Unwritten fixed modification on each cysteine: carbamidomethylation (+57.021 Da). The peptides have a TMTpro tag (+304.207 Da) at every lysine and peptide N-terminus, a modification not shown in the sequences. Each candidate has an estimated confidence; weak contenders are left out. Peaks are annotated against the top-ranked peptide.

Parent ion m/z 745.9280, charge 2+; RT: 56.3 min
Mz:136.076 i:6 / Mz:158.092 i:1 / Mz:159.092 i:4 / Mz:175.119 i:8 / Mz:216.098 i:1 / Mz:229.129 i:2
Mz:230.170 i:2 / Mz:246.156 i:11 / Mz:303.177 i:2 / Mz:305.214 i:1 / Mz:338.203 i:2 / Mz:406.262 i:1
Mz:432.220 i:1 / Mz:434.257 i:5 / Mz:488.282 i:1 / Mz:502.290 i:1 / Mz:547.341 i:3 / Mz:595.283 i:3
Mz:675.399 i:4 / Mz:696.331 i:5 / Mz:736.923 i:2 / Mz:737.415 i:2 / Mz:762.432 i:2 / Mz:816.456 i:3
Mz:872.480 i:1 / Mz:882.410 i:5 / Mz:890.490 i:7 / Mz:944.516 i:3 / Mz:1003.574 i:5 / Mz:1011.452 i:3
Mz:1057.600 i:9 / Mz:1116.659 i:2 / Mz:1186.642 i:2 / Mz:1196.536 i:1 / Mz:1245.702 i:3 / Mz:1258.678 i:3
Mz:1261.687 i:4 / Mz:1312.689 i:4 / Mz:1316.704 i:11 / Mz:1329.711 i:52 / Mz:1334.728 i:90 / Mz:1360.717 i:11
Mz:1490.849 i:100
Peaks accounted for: 158.092 = y(1)-NH3, 175.119 = y(1), 229.129 = y(2)-NH3, 246.156 = y(2), 305.214 = whole tag, 406.262 = a(1), 434.257 = b(1), 488.282 = y(4), 547.341 = b(2), 675.399 = b(3), 736.923 = precursor-H2O²⁺, 737.415 = precursor-NH3²⁺, 762.432 = b(4), 816.456 = y(7), 872.480 = b(5)-H2O, 890.490 = b(5), 944.516 = y(8), 1003.574 = b(6), 1057.600 = y(9), 1116.659 = b(7), 1245.702 = b(8), 1490.849 = precursor
First choice: ELQSQILEAR
ID confidence: 0.99
Modifications: only the fixed ones
Mass error: -0.7 ppm
Share of listed intensity explained: 45%
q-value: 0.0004
Protein: Dolichol-phosphate mannosyltransferase subunit 3 (Dpm3, D3ZIJ5)
Position in protein: 73-82
Organism: Rattus norvegicus
Measured neutral mass: 1489.841 Da
Order taken from the database: none

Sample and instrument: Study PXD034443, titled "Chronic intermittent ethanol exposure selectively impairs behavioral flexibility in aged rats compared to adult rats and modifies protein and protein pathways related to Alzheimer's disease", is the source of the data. The sample originates from Rattus norvegicus. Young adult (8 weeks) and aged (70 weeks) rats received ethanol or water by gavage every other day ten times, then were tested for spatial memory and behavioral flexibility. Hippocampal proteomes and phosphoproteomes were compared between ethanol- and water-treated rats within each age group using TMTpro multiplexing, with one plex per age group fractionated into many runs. Recorded for this sample: material: hippocampus; time: young adult (8 weeks old at start); tmt mix: ethanol gavage and water gavage rats; fraction: 19. Enzyme used for proteolysis: trypsin. Tandem mass spectra were obtained on Q Exactive HF.